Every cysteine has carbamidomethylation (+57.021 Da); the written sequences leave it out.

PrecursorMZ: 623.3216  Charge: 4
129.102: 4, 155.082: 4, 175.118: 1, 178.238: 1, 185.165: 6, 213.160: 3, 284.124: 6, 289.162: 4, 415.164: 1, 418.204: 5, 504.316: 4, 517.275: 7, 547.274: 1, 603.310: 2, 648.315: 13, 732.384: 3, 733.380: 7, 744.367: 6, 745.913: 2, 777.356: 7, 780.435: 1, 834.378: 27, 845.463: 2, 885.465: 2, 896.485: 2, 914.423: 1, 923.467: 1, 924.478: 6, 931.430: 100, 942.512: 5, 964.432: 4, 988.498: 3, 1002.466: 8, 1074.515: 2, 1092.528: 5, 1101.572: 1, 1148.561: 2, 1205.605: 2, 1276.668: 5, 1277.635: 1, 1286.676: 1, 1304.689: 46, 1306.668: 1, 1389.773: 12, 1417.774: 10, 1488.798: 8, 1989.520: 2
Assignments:
175.118,y1 +R
289.162,y2 +N
418.204,y3 +E
517.275,y4 +V
648.315,y5 +M
777.356,y6 +E
834.378,y7 +G
931.430,y8 +P
1002.466,y9 +A
213.160,b2 +VI
1304.689,b12
1417.774,b13 +I
1488.798,b14 +A
780.435,b15^2 +A
1101.572,b21^2
1286.676,b12-H2O
185.165,a2
1389.773,a13
155.082,int(PG)
284.124,int(PGE)
415.164,int(PGEM)
Leading candidate: VIKPHDILDTDGIAAPGEMVENR
Estimated confidence: firm, 99%
Other candidates: nothing close
Mods: none
Elemental formula: C107H176N30O36S
Error: -0.5 ppm
Bond coverage: 12 of 22
Organism: Trichoplusia ni
Observed mass: 2489.257 Da
Stretches of unproven order: V1-I2, K3-G12

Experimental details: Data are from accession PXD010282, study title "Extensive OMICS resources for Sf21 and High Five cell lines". The study covers Spodoptera frugiperda and Trichoplusia ni. The sample: strain: High Five; material: cells; extract: tryptic peptides, high pH reversed-phase prefractionated; method: MaxQuant Andromeda peak list, HCD FTMS. Protease: trypsin. Multiply charged fragments may be listed at their singly charged m/z, since the data were charge-deconvoluted.